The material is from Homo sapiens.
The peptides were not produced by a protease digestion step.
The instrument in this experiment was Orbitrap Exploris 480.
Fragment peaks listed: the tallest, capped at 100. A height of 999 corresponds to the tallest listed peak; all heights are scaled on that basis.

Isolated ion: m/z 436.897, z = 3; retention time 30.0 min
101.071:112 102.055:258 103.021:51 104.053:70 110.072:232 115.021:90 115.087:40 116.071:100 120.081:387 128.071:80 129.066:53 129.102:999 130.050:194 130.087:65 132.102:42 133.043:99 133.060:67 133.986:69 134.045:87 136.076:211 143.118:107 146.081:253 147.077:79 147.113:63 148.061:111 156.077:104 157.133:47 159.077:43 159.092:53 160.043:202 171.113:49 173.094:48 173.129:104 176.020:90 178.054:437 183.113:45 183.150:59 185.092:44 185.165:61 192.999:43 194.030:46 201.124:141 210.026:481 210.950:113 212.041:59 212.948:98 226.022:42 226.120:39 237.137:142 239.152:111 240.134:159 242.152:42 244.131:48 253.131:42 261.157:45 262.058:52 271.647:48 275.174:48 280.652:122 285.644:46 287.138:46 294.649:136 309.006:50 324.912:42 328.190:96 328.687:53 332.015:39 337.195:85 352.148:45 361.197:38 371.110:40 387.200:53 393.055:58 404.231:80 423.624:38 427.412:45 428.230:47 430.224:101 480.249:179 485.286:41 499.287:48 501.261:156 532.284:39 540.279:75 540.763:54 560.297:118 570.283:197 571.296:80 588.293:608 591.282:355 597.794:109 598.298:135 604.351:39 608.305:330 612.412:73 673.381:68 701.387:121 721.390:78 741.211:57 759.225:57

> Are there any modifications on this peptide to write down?
Yes, modified as follows: carbamidomethylation on C3.

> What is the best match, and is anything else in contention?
{"LRC[+57.0215]ASIQKFGE": 0.99}

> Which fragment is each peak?
101.071 Q immonium, 102.055 E immonium, 120.081 F immonium, 130.050 y1-H2O+, 133.043 C(cam) immonium, 148.061 y1+, 285.644 b5-H2O++, 294.649 b5++, 352.148 y3+, 361.197 y6++, 404.231 int(QKF), 430.224 b3+, 480.249 y4+, 501.261 b4+, 560.297 a5+, 570.283 b5-H2O+, 588.293 b5+, 591.282 y5-NH3+, 598.298 y10++, 608.305 y5+, 721.390 y6+

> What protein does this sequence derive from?
Albumin (ALB, P02769, Bos taurus), residues 221 to 231.

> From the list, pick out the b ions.
b3, b4 and b5.

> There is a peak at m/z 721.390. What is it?
The identity of the m/z 721.390 peak is y6+: the last 6 residues (IQKFGE), charge 1+.